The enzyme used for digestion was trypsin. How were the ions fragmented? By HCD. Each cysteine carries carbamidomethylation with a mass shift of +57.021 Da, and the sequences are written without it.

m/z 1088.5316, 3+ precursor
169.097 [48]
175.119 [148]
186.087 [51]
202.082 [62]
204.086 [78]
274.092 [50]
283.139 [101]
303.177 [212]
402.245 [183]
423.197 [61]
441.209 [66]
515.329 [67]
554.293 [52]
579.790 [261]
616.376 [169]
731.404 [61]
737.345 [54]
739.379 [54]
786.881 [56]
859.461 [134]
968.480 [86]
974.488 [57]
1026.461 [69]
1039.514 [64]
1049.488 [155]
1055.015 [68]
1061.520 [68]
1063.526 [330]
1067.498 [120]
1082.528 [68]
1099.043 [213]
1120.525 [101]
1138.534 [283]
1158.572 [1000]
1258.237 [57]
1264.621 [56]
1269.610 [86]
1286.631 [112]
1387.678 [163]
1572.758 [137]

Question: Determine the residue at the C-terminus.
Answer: It is arginine (R).

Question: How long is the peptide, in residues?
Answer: It contains 32 residues.

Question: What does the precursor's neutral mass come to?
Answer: Multiplying (m/z − 1.00728) by 3 gives a neutral mass of 3262.573 Da.

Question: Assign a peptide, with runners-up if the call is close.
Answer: ISNSATYSGSVAPANSALGQTQPSDQDTLVQR
Reliability: confident, 99%
Alternative assignments: none found

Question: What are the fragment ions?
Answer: 1158.57 y10 | 1063.53 y20++ | 1138.53 b12 | 579.79 y10++ | 1099.04 y21++ | 303.18 y2 | 402.25 y3 | 616.38 y5 | 1387.68 y12 | 1049.49 b11-H2O | 175.12 y1 | 1572.76 y14 | 859.46 y7 | 1067.50 b11 | 1286.63 y11 | 1120.53 b12-H2O | 283.14 int. PAN | 1269.61 y11-NH3 | 1082.53 parent-H2O+++ | 1055.02 y20-NH3++ | 1061.52 y9 | 515.33 y4 | 441.21 int. PANSA | 202.08 int. SN | 731.40 y6 | 974.49 y8 | 786.88 y14++ | 737.35 b7 | 554.29 int. PANSAL | 186.09 int. AN | 169.10 int. AP

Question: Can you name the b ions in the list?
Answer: b7, b11 and b12.